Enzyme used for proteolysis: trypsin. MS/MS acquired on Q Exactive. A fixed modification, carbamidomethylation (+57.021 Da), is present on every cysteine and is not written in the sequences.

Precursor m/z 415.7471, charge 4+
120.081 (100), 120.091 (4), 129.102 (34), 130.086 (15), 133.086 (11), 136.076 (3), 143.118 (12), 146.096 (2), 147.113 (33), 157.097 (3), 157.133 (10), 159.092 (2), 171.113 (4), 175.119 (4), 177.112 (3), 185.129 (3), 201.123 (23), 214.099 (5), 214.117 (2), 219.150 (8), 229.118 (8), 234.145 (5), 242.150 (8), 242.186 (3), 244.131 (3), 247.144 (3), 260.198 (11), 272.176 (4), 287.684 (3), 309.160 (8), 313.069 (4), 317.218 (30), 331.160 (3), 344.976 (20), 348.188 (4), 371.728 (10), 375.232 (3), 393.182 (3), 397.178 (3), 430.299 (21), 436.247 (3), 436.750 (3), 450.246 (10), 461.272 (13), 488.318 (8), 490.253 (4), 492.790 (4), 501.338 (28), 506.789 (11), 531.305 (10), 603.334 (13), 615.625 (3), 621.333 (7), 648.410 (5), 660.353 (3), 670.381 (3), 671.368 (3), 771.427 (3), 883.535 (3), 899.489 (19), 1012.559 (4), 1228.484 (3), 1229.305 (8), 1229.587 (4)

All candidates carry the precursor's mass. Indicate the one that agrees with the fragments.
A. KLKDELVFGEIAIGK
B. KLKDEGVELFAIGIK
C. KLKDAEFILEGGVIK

B, that is, KLKDEGVELFAIGIK. Matched fragment ions of the b and y series: 4 for A, 12 for B and 3 for C.

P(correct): 99%
Peak labels: 120.081 immonium F, 129.102 y1-18, 130.086 y1-17, 143.118 internal-IG-28, 147.113 y1, 157.097 internal-GV, 157.133 internal-AI-28, 171.113 internal-IG, 185.129 internal-AI, 201.123 internal-VE-28, 229.118 internal-VE, 242.150 internal-AIG, 242.186 b2, 244.131 internal-KD, 260.198 y2, 317.218 y3, 430.299 y4, 450.246 b8^2, 501.338 y5, 506.789 b9^2, 648.410 y6, 671.368 b6, 899.489 b8, 1012.559 b9